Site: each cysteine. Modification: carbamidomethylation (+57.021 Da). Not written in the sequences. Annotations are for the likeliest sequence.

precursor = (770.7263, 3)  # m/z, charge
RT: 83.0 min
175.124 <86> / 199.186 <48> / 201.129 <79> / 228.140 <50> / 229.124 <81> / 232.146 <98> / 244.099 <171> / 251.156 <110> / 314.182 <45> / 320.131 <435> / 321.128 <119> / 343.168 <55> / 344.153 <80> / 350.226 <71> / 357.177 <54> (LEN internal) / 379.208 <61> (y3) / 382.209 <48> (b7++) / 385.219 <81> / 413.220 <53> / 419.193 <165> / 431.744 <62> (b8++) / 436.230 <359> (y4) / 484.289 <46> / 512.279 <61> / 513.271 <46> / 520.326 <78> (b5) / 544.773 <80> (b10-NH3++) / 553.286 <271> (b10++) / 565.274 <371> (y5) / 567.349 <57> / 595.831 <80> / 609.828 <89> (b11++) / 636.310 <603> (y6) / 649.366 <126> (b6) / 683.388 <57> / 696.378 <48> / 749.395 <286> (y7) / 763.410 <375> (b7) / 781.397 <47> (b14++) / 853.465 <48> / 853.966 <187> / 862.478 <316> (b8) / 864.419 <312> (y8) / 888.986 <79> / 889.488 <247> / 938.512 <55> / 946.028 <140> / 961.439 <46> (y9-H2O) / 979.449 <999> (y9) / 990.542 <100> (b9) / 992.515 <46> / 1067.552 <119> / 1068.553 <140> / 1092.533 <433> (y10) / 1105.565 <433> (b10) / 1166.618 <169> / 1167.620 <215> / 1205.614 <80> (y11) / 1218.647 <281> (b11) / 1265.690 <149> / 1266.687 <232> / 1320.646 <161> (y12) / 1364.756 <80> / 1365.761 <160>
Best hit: LHVGLENVQDLIDDLAEGFGR
ID confidence: confident
Modified residues: none | Monoisotopic mass: 2309.1652 Da | From protein: Cystathionine beta-lyase (metC, A0A6L9JLS9) | Location: 373-393 | Organism: Photorhabdus laumondii | Observed mass: 2309.157 Da | Residues whose order the peaks leave open: L1-L5, F19-R21
Probable second peptide in the scan: DGFVIAGGGGIVVVEELEHALAR, 3+, precursor 770.08. Ions: b4 419.193, y6 696.378, y8 938.512, y9 1067.552, y10 1166.618, y11 1265.690, y12 1364.756

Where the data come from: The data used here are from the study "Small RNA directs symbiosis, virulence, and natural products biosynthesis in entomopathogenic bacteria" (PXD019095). Sample source (organism): Photorhabdus laumondii. The protease here was trypsin. The instrument used was Q Exactive.